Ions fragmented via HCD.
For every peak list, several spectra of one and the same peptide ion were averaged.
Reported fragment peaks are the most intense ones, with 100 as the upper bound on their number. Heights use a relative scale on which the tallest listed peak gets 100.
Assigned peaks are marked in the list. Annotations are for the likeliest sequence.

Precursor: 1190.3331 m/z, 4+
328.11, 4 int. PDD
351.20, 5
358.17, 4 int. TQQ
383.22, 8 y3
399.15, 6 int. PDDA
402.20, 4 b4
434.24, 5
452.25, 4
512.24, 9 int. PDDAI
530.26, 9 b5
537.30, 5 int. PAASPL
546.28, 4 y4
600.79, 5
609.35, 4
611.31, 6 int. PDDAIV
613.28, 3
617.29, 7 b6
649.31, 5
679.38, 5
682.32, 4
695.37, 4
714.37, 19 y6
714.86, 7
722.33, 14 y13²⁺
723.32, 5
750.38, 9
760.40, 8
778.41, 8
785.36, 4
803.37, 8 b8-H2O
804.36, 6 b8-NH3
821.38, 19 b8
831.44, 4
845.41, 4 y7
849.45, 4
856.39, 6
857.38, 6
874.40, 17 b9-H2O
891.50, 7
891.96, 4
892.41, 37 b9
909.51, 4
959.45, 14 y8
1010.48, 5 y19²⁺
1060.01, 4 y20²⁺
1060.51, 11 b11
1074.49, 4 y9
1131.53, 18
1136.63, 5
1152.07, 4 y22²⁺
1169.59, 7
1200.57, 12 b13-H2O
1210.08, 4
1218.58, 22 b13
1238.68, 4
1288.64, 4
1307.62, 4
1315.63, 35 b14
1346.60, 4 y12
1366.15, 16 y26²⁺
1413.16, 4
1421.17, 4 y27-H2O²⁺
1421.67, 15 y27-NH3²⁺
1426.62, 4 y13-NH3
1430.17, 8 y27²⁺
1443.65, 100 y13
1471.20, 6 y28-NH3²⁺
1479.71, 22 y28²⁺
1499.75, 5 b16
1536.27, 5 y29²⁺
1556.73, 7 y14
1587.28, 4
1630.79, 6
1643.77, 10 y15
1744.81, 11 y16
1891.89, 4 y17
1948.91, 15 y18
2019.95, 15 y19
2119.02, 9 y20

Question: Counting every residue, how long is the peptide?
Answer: A total of 47 residues.

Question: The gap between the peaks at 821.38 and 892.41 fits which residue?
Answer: They sit 71.03 apart, and that matches alanine (A) (residue mass 71.04).

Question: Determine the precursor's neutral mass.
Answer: (m/z − 1.00728) × 4 = 4757.303 Da.

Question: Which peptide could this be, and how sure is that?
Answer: {"ATTQQSGFAPAASPLASTIVQTPDDAIVAGFTSIPSQGDNMPAYHAR": "firm"}

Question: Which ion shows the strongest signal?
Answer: m/z 1443.65 is assigned as y13, that is, the last 13 residues (PSQGDNMPAYHAR), charge 1+.

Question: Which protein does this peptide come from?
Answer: Putative carboxymethylenebutenolidase (ysgA, P56262), residues 2 to 48.

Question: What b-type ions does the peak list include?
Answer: b4, b5, b6, b8, b9, b11, b13, b14 and b16.